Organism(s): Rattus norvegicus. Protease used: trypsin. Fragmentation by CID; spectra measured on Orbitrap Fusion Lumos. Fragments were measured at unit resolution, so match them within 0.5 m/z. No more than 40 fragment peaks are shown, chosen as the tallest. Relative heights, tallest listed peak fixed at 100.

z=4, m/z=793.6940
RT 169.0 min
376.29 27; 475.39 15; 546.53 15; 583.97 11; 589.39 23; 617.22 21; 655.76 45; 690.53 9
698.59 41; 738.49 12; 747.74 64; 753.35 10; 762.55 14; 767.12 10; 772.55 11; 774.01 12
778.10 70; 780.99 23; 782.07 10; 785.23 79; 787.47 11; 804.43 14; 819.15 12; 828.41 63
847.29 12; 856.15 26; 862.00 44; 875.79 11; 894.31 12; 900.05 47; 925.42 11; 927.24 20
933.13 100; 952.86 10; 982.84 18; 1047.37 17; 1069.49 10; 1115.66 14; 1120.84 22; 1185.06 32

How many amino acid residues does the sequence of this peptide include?
The peptide has 22 residues.

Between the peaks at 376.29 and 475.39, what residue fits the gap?
Measured gap 99.10 versus residue mass 99.07: a match to valine (V).

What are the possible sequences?
* [TMT6plex]-LGIQTDDK[TMT6plex]GHILVDEFQNTNVK[TMT6plex], probability 99%

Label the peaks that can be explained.
- 933.13: b21+++
- 747.74: b16+++
- 828.41: b18+++
- 900.05: b20+++
- 655.76: b14+++
- 862.00: b19+++
- 698.59: b15+++
- 1185.06: b17++
- 376.29: y1+
- 589.39: y3+
- 1120.84: b16++
- 617.22: b13+++
- 982.84: b14++
- 1047.37: b15++
- 546.53: b11+++
- 475.39: y2+
- 762.55: b10++
- 804.43: y5+
- 819.15: b11++
- 925.42: b13++
- 875.79: b12++
- 772.55: y16+++
- 787.47: y5-NH3+
- 690.53: y4+

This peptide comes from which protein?
Glutathione reductase (Gsr, P70619), residues 249 to 270.

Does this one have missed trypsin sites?
Yes: after K8 (1 in all).

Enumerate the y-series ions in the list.
y1, y2, y3, y4, y5 and y16.

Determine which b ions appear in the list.
b10, b11, b12, b13, b14, b15, b16, b17, b18, b19, b20 and b21.